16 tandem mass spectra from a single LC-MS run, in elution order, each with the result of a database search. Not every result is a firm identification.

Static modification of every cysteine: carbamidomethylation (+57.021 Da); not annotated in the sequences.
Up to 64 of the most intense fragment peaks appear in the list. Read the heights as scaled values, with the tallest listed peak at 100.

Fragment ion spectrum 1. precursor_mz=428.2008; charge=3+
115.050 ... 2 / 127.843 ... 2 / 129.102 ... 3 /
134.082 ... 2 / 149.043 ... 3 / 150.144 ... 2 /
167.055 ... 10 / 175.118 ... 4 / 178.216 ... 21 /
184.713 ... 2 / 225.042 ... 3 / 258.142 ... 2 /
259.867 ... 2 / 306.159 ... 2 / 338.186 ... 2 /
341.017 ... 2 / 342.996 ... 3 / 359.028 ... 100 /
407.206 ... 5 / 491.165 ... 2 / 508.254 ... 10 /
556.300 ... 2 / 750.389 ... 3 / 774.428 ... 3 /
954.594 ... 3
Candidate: MNTGEK(+114.04)TTMR, probability 0.90
Interpreted peaks: 508.254: y4; 407.206: y3; 175.118: y1; 750.389: y5; 306.159: y2

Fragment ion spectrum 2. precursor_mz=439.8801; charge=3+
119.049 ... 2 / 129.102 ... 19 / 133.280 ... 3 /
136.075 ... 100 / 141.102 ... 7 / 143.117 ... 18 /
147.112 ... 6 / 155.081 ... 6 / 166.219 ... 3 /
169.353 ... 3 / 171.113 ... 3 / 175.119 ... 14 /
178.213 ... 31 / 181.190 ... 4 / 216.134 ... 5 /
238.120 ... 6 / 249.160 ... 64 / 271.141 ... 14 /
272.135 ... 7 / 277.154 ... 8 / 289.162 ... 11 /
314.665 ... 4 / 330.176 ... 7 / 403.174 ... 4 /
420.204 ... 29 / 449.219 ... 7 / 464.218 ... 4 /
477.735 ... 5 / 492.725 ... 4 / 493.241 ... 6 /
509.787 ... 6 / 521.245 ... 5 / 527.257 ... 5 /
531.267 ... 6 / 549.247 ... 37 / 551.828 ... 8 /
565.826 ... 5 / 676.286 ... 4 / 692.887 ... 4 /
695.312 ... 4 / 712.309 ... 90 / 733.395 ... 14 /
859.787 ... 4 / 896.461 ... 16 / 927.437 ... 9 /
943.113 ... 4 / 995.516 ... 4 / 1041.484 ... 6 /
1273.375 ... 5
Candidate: YISK(+114.04)YEMNR, probability 0.99
Interpreted peaks: 136.075: immonium Y; 712.309: y5; 249.160: a2; 549.247: y4; 420.204: y3; 175.119: y1; 289.162: y2; 277.154: b2; 272.135: y2-NH3; 330.176: internal-SK(+114.04); 493.241: internal-SK(+114.04)Y; 1041.484: y7; 521.245: y7++; 477.735: y6++; 403.174: y3-NH3

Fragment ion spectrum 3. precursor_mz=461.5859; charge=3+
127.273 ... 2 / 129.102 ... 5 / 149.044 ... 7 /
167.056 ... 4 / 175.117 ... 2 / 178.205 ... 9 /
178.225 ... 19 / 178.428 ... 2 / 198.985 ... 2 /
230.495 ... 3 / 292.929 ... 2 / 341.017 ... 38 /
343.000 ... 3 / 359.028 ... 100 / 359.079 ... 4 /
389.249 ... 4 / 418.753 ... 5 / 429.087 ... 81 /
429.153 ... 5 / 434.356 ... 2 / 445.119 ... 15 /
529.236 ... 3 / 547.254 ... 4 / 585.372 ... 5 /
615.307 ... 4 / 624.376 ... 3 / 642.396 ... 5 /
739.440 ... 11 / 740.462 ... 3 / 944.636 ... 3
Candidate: QFVDGPPGPVK(+114.04)K, probability 0.85; other, probability 0.15
Interpreted peaks: 739.440: y6; 642.396: y5; 129.102: y1-H2O; 585.372: y4; 418.753: y7++; 547.254: b5; 389.249: y2; 529.236: b5-H2O

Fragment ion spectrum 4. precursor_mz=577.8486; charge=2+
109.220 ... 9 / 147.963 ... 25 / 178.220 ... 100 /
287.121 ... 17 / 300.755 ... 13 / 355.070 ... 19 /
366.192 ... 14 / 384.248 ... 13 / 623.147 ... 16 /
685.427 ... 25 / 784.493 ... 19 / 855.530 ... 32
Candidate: GK(+114.04)AVGPASILK, probability 0.90
Interpreted peaks: 855.530: y9; 685.427: y7; 784.493: y8

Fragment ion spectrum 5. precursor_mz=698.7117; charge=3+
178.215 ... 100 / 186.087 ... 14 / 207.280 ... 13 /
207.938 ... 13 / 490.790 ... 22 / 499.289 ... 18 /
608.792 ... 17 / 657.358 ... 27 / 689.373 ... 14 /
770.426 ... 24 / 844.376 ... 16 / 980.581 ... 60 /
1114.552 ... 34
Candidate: GQVK(+114.04)PSTSSQPILSAPGPTK, probability 0.90
Interpreted peaks: 980.581: y10; 1114.552: b10; 657.358: y7; 490.790: y10++; 499.289: y5; 186.087: b2

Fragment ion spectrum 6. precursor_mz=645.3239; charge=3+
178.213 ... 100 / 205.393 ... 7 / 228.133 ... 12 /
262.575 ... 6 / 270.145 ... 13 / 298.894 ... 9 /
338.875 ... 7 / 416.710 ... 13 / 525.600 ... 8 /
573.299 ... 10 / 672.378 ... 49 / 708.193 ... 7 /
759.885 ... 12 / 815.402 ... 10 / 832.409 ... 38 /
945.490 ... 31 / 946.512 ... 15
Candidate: STVQVCNSILCPK(+114.04)TGR, probability 0.90
Interpreted peaks: 672.378: y5; 832.409: y6; 945.490: y7; 270.145: b3-H2O; 416.710: y6++; 759.885: y12++; 228.133: internal-VQ; 815.402: y13-NH3++; 573.299: y9++

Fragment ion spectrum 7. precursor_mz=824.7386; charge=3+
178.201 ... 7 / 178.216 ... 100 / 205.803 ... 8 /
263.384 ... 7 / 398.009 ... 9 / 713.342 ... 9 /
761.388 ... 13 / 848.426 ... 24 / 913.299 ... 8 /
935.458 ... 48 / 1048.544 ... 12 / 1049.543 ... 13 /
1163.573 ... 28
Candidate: TPVK(+114.04)EPNSENVDISSGGGVTGWK, probability 0.60; other, probability 0.40
Interpreted peaks: 935.458: y10; 1163.573: y12; 848.426: y9; 761.388: y8; 1049.543: y11 isotope; 1048.544: y11

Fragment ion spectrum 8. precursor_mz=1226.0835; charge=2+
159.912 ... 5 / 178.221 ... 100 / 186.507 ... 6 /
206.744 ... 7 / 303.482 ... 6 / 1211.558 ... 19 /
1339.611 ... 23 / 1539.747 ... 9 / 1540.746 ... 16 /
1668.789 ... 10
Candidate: VLYTCFQSIQAQK(+114.04)SSEYER, probability 0.60; other, probability 0.40
Interpreted peaks: 1339.611: y10; 1211.558: y9; 1540.746: y12 isotope; 1539.747: y12

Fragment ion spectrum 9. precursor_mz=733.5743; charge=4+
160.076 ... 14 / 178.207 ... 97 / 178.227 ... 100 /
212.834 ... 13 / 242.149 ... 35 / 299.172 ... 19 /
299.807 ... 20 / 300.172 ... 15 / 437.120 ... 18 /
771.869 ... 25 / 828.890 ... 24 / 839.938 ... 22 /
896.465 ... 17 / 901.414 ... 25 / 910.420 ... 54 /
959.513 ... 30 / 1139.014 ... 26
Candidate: NFTMDTESSVYNFEGEDYREK(+114.04)QK, probability 0.45; NFTMDTESSVYNFEGEDYREKQK(+114.04), probability 0.15; other, probability 0.40
Interpreted peaks (top candidate): 910.420: y13++; 771.869: y11++; 901.414: y13-H2O++; 828.890: y12++

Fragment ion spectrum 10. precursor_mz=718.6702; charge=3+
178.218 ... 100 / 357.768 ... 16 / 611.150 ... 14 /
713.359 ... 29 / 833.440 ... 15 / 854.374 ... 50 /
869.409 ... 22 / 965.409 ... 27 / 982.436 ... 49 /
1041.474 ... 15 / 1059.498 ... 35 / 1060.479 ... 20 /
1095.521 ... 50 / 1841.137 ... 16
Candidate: K(+114.04)EGGGGISCVLQDGCVFEK, probability 0.60; other, probability 0.40
Interpreted peaks: 1095.521: y9; 854.374: y7; 982.436: y8; 1059.498: b10; 713.359: b7; 965.409: y8-NH3; 1041.474: b10-H2O

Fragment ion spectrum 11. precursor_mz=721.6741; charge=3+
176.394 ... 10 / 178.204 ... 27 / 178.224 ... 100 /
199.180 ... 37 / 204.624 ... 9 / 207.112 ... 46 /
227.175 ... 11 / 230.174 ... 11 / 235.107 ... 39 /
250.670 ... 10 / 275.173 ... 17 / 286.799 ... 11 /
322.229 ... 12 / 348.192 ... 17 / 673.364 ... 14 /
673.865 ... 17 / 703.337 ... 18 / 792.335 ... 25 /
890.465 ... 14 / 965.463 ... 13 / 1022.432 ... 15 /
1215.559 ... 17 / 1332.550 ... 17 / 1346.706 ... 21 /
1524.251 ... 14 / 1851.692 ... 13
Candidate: SFILQK(+114.04)YM(+15.99)MVDSAEDQK, probability 0.70; SFILQK(+114.04)YMM(+15.99)VDSAEDQK, probability 0.20
Interpreted peaks (top candidate): 207.112: a2; 235.107: b2; 792.335: y7; 348.192: b3; 275.173: y2; 1332.550: y11; 1022.432: y9

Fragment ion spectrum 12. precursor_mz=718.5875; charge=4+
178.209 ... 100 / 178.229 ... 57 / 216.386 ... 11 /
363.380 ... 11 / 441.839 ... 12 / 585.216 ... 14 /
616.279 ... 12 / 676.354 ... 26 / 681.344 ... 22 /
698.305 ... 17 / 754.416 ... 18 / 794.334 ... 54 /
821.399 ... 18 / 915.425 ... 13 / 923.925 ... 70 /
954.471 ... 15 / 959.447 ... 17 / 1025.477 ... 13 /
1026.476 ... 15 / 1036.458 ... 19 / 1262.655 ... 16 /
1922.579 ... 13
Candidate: LGHELMLCAPDDQELLK(+114.04)GCACAQK, probability 0.90
Interpreted peaks: 923.925: y15++; 794.334: y7; 681.344: b6; 1036.458: y8; 959.447: y16++; 698.305: internal-PDDQEL; 1262.655: y10; 954.471: b8; 1026.476: b9 isotope; 585.216: internal-PDDQE; 1025.477: b9; 915.425: y15-NH3++; 616.279: y15+++

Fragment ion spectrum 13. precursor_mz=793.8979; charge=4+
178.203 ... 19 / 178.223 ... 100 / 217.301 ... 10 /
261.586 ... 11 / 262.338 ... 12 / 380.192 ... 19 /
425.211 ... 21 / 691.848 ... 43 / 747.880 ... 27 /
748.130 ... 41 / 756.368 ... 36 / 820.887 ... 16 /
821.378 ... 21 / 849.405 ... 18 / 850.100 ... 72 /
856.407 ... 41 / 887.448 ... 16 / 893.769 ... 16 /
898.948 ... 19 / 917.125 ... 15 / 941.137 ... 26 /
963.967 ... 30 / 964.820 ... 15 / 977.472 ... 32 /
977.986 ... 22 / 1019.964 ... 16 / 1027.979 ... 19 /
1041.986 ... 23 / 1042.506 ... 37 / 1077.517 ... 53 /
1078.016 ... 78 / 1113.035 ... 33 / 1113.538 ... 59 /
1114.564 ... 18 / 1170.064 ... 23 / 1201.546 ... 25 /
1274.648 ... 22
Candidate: AGGPAAAEPLLAAEK(+114.04)AEEPGDRPAEEWLGR, probability 0.90
Interpreted peaks: 1078.016: y18++ isotope; 850.100: y22+++; 1113.538: y19++ isotope; 1077.517: y18++; 691.848: y12++; 856.407: y15++; 756.368: y13++; 1113.035: y19++; 977.472: y16++; 1041.986: y17++; 1274.648: y22++; 425.211: b6; 887.448: b18-NH3++; 820.887: y14++

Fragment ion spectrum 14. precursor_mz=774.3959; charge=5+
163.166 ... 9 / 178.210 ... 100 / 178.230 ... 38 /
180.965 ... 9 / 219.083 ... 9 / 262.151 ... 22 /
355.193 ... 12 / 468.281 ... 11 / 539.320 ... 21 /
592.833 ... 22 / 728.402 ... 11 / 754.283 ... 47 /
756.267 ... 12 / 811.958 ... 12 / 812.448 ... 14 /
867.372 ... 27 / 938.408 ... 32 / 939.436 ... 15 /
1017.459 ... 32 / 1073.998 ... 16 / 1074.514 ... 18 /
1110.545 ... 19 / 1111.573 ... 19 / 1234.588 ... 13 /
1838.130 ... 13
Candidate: APVSALPLAPNHLGGGAVVLGAESHASK(+114.04)DVAIDMMDSR, probability 0.60; other, probability 0.40
Interpreted peaks: 754.283: y6; 1017.459: y18++; 938.408: y8; 867.372: y7; 262.151: y2; 539.320: b6; 1110.545: y32+++; 1073.998: y19++; 811.958: b18++; 355.193: b4; 468.281: internal-PVSAL

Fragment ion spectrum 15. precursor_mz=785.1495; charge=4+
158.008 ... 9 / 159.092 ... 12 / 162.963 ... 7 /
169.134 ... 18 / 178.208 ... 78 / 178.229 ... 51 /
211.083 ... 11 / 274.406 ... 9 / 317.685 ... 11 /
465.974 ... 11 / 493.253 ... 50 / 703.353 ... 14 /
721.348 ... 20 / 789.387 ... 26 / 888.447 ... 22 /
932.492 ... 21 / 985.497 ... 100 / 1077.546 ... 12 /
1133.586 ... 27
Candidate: AMSRPILYSNWLSK(+114.04)DYIPVDQEELR, probability 0.60; other, probability 0.40
Interpreted peaks: 985.497: y8; 493.253: y8++; 1133.586: b10; 789.387: y6; 888.447: y7; 932.492: b8; 159.092: immonium W

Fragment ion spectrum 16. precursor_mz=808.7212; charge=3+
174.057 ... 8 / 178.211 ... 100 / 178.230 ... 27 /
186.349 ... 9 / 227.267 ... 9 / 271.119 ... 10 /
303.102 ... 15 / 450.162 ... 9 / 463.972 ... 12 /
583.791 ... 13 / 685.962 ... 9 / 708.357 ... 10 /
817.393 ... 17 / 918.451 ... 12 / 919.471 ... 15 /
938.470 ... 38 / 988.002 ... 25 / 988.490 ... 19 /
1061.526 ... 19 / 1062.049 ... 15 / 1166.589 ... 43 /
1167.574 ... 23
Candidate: (+42.01)-MEFVK(+114.04)CLGHPEEFYNLVR, probability 0.90
Interpreted peaks: 1166.589: y9; 938.470: y14++; 988.002: y15++; 1061.526: y16++; 817.393: y13++; 303.102: b2; 583.791: y9++; 450.162: b3; 174.057: b1

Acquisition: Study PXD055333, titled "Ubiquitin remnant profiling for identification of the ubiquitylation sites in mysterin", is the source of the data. The sample under study is from Homo sapiens. The sample: strain: HEK293T; material: cells; extract: K-ε-GG ubiquitin remnant peptide enrichment. Digestion was done with trypsin. MS2 spectra: HCD, acquired on Orbitrap Fusion Lumos.